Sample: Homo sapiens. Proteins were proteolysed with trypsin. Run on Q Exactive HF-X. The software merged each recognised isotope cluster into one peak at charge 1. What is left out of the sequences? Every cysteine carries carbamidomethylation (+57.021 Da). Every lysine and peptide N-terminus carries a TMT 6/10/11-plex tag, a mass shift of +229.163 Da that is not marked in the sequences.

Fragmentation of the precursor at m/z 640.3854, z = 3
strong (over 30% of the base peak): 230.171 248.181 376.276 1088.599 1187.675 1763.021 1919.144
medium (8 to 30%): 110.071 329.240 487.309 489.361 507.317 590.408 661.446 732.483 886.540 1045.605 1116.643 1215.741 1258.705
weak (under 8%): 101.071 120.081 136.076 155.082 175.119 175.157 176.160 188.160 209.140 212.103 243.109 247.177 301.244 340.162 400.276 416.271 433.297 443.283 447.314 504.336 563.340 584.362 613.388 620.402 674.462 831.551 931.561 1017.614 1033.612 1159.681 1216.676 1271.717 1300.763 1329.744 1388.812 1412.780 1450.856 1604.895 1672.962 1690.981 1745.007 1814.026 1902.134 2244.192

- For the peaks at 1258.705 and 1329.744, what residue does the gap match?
  Between the peaks lies a gap of 71.039, matching alanine (A), for which the residue mass is 71.037.

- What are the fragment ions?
  376.276: y1 +K, 489.361: y2 +L, 590.408: y3 +T, 661.446: y4 +A, 732.483: y5 +A, 831.551: y6 +V, 1033.612: y8 +SD, 674.462: b2 +KS, 886.540: b4 +PD, 1088.599: b6 +SD, 1187.675: b7 +V, 1258.705: b8 +A, 1329.744: b9 +A, 1412.780: b10-H2O, 1159.681: a7, 1919.144: precursor, 230.171: tag ion

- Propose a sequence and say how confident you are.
  1. KSPDSDVAATLK (confidence 0.99)

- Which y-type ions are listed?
  y1, y2, y3, y4, y5, y6 and y8.

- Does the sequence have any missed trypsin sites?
  Missed sites: 1, after K1.

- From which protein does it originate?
  Eukaryotic translation initiation factor 5B (EIF5B, O60841), residues 766 to 777.

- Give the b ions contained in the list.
  b2, b4, b6, b7, b8 and b9.